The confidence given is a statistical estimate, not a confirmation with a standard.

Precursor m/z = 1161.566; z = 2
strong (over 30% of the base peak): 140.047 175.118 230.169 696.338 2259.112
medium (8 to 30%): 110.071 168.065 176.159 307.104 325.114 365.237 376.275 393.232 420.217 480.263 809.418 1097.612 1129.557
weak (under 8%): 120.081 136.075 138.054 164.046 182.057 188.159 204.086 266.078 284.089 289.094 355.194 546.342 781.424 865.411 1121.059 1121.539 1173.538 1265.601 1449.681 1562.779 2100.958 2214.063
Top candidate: [TMT6plex]-YSTDIGTM[Oxidation]TLESVQFNDR (80%); none of these (20%)
Neutral mass: 2321.117 Da
Marked peaks:
120.08 → Imm-F
136.08 → Imm-Y
175.12 → y1
230.17 → whole tag
365.24 → a1
393.23 → b1
480.26 → b2
696.34 → b4
781.42 → a5
809.42 → b5
865.41 → y7
1129.56 → parent-CH4SO 2+
1449.68 → y13-CH4SO
1562.78 → y14-CH4SO

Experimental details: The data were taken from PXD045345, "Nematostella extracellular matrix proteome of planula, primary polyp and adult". Species sampled: Nematostella vectensis. Recorded for this sample: material: decellularized mesoglea (extracellular matrix). Enzyme used for proteolysis: trypsin. Instrument used: Q Exactive.